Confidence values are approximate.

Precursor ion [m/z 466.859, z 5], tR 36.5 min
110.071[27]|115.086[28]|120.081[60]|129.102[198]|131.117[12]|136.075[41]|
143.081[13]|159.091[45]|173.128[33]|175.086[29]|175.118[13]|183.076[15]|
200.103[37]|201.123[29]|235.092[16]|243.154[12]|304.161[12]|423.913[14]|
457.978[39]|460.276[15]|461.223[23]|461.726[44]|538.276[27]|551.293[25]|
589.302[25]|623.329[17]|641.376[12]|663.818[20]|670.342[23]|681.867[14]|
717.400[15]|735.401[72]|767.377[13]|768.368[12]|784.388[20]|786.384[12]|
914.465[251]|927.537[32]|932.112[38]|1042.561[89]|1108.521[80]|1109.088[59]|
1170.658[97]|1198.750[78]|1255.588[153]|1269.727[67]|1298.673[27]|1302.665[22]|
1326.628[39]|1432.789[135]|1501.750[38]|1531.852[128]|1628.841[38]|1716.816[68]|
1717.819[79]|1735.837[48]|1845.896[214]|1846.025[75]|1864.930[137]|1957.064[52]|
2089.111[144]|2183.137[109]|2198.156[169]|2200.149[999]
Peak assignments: 2200.149 [y17-NH3] | 914.465 [y7] | 2089.111 [y16] | 1432.789 [y11] | 1531.852 [y12] | 1170.658 [y9] | 1042.561 [y8] | 1846.025 [y14] | 1269.727 [y10] | 1109.088 [y17²⁺] | 1957.064 [y15-H2O] | 159.091 [imm. W] | 136.075 [imm. Y] | 589.302 [y4] | 423.913 [y10³⁺] | 175.118 [y1] | 304.161 [y2]
Call: IQNEWKVYVKKPLDREER [secure, 99%]
Modified residues: none | Elemental formula: C105H168N30O30 | Share of listed intensity explained: 50% | Cleavages seen: 12 of 17 | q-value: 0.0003 | Protein: FAT atypical cadherin 1 (FAT1, A0A3Q1M5W5) | Protein positions: 2972-2989 | Residues whose order the peaks leave open: N3-E4, W5-K6, P12-D14, R15-E16

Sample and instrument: The material is from Bos taurus. Protease digestion: not performed.